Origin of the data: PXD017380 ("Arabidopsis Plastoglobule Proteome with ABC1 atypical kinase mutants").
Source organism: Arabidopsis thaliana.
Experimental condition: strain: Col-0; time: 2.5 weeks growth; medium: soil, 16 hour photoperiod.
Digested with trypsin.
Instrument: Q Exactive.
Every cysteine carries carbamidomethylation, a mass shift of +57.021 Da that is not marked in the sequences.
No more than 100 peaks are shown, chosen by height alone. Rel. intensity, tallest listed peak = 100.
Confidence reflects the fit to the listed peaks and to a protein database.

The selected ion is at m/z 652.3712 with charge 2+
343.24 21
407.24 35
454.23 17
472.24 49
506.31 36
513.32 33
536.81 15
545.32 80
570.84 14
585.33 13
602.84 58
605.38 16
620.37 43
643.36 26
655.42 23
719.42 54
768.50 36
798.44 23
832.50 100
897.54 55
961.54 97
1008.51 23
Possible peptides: {"VDKELNVVM[Oxidation]IK": "confident, 99%"}
Molecular formula: C57H102N14O18S; Theoretical neutral mass: 1302.7217 Da; Error: +4.7 ppm; Matched intensity: 95%; Backbone bonds with an ion: 8 of 10; Residues whose order the peaks leave open: M9-K11
Peak assignments: 407.24 y3; 506.31 y4; 605.38 y5; 719.42 y6; 832.50 y7; 961.54 y8; 545.32 y9++; 602.84 y10++; 472.24 b4; 585.33 b5; 798.44 b7; 343.24 y3-CH4SO; 768.50 y7-CH4SO; 897.54 y8-CH4SO; 513.32 y9-CH4SO++; 536.81 y9-NH3++; 570.84 y10-CH4SO++; 454.23 b4-H2O; 620.37 precursor-CH4SO++; 643.36 precursor-H2O++